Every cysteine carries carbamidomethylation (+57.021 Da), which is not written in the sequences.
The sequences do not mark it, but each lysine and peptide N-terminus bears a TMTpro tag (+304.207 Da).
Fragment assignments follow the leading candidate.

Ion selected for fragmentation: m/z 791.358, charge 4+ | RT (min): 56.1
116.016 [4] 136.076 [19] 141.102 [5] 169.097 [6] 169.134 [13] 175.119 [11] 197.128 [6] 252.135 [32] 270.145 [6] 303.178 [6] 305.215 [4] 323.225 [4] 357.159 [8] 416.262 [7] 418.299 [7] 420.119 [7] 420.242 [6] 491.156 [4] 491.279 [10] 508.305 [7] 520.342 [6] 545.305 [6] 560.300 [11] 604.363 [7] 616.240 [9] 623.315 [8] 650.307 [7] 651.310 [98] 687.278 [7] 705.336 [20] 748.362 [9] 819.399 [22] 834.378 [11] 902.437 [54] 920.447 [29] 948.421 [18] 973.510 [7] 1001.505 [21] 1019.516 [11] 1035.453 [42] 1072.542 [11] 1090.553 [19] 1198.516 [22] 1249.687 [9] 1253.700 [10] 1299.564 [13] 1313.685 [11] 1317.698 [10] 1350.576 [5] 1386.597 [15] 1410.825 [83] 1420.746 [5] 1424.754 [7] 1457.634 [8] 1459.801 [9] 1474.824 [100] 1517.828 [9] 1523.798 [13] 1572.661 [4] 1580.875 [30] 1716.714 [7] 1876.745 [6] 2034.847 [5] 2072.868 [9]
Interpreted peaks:
ion	m/z
immonium Y	136.08
internal PA-CO	141.10
internal PA	169.10
internal PV-CO	169.13
y1	175.12
internal PV	197.13
internal PAT-H2O	252.14
internal PAT	270.15
y2	303.18
cleaved tag	305.22
internal PVC	357.16
y3	416.26
internal CGSD	420.12
b1	420.24
internal SNEC	491.16
b2	491.28
y4	545.31
internal PVCGSD	616.24
a3	623.32
b3	651.31
y5	705.34
b4	748.36
b5	819.40
y6	834.38
b6-H2O	902.44
b6	920.45
y7	948.42
b7-H2O	1001.51
b7	1019.52
y8	1035.45
b8-H2O	1072.54
b8	1090.55
y9	1198.52
y10	1299.56
y11	1386.60
y12	1457.63
y13	1572.66
y15	1716.71
y16	1876.75
y18	2072.87
Putative IDs:
- N(deam)ACPATVAPVCGSDASTYSNECELQR (0.99)
Chemical formula: C122[13C]7H205N35[15N]2O49S3; Intensity explained: 63%; Bonds covered: 23 of 25; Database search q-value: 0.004; Protein: Agrin (Agrn, P25304); Precursor neutral mass: 3161.403 Da

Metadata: This sample is of Rattus norvegicus origin. Conditions of this sample: material: hippocampus; time: aged (70 weeks old at start); tmt mix: ethanol gavage and water gavage rats; fraction: 9. enzyme=trypsin. Note that the instrument was Q Exactive HF.